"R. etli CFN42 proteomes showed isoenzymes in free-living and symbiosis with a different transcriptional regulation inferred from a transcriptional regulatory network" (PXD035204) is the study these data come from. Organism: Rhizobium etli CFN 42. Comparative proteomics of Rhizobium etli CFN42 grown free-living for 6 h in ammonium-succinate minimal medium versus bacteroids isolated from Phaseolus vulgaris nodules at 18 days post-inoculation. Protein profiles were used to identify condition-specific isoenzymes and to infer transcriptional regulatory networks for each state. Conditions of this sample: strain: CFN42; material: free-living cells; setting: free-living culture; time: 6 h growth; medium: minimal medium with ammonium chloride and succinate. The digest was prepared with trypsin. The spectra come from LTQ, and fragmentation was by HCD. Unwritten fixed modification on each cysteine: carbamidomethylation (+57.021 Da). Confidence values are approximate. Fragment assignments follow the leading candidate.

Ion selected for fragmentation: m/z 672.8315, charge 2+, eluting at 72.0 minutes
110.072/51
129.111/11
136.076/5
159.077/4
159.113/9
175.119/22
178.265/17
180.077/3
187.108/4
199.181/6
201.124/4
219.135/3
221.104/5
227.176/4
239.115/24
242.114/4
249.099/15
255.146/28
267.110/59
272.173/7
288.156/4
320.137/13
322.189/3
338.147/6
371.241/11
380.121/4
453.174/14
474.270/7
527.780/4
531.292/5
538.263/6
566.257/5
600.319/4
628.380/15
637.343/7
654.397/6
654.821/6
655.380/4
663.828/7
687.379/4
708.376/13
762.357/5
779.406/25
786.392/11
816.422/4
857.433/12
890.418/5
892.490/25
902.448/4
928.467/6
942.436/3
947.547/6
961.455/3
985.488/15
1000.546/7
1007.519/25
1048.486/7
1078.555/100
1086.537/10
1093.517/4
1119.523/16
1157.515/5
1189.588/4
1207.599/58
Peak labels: {"110.072": "imm H", "136.076": "imm Y", "175.119": "y1", "239.115": "a2", "249.099": "b2-H2O", "267.110": "b2", "320.137": "b3-H2O", "338.147": "b3", "453.174": "b4", "474.270": "y4", "566.257": "b5", "663.828": "prec-H2O²⁺", "708.376": "y6", "779.406": "y7", "892.490": "y8", "942.436": "b9", "1007.519": "y9", "1078.555": "y10", "1189.588": "y11-H2O", "1207.599": "y11"}
Leading candidate: HEADLAAYAVER [99%]
PTMs: none | Formula: C58H89N17O20 | Backbone bonds with an ion: 9 of 11 | Protein: Cysteine desulfurase (RHE_CH02249, Q2K807) | Residues: 311-322 | Protein's organism: Rhizobium etli | Stretches of unproven order: A7-Y8, V10-E11
Likely co-fragmented peptide: HIDTASGYDNEEGVGEGIR/3 at m/z 673.64, with y5 531.292, b5 538.263, y7 687.379, y8 816.422